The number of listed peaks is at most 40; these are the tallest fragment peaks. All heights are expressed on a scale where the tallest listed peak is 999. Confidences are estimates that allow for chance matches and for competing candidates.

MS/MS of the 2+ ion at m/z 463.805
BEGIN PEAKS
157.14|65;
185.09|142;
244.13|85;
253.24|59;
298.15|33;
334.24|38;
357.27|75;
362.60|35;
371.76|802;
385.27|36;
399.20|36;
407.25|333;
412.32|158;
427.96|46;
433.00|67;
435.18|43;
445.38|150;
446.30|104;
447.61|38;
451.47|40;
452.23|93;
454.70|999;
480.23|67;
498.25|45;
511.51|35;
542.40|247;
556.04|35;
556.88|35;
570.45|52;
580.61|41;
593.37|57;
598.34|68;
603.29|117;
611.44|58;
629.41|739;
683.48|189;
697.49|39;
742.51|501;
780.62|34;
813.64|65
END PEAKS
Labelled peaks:
ion	m/z
a2	157.14
b2	185.09
y2	244.13
b3	298.15
y3	357.27
y7++	371.76
b4	385.27
y8++	407.25
precursor-H2O++	454.70
y5	542.40
b6	570.45
y6-H2O	611.44
y6	629.41
b7	683.48
y7	742.51
b8	780.62
y8	813.64
Peptide: LAISGKLPK
Confidence in the match: 0.99
Elemental formula: C43H79N11O11; Explained intensity: 76%; Protein: Transketolase (tkt, P66962); Protein positions: 330-338; Protein's organism: Staphylococcus aureus

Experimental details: The biological source of the sample is Staphylococcus aureus subsp. aureus str. Newman. Proteolysis was carried out with trypsin. The experiment used CID for fragmentation. Fragment masses are of low resolution, good to about 0.5 m/z.